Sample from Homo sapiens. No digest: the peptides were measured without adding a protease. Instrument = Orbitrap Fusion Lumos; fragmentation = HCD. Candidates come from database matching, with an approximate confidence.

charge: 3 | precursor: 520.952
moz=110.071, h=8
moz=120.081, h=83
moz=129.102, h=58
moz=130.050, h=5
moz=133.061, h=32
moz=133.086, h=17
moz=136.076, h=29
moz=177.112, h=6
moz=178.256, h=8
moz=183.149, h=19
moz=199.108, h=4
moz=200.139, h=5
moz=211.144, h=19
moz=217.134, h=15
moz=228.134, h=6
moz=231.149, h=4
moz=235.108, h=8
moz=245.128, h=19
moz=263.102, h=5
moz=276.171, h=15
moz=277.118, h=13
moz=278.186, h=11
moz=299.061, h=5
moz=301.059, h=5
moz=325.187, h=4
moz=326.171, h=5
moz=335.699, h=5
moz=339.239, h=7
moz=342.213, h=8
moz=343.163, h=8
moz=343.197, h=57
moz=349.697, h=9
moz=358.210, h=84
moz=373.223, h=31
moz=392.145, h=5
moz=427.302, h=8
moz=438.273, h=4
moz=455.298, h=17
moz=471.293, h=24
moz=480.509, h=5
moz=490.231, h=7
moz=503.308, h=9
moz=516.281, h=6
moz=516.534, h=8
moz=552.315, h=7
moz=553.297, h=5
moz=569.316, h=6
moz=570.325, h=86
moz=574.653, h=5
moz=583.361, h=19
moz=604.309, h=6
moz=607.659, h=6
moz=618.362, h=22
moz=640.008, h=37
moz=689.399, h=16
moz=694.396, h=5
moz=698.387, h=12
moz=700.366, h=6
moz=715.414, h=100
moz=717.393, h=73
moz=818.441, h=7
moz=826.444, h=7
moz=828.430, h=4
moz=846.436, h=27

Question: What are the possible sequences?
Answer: KVNIDFEPFKPIN
Confidence: near certain
Runners-up: none found

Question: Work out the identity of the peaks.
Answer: 120.081 imm F | 133.061 y1 | 211.144 b2-NH3 | 217.134 internal PF-CO | 228.134 y2-H2O | 235.108 internal DF-CO | 245.128 internal PF | 263.102 internal DF | 276.171 internal FK | 277.118 internal FE | 325.187 b3-NH3 | 326.171 y3-NH3 | 339.239 internal KPI | 342.213 b3 | 343.163 internal NID | 343.197 y3 | 349.697 y6-NH3²⁺ | 358.210 y6²⁺ | 373.223 internal PFK | 392.145 internal DFE | 427.302 a4 | 438.273 b4-NH3 | 455.298 b4 | 471.293 y4 | 490.231 internal NIDF | 552.315 b5-H2O | 553.297 b5-NH3 | 570.325 b5 | 583.361 internal PFKPI | 618.362 y5 | 689.399 a6 | 698.387 y6-NH3 | 700.366 b6-NH3 | 715.414 y6 | 717.393 b6 | 818.441 a7 | 826.444 y7-H2O | 828.430 b7-H2O | 846.436 b7

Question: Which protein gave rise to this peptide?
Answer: Eukaryotic peptide chain release factor subunit 1 (ETF1, P62495), residues 109 to 121.

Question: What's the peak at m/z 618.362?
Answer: m/z 618.362 = y5; the last 5 residues (FKPIN), charge 1+.

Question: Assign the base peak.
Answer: mz=715.414; ion=y6; description=the last 6 residues (PFKPIN), charge 1+

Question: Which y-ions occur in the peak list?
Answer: y1, y3, y4, y5 and y6.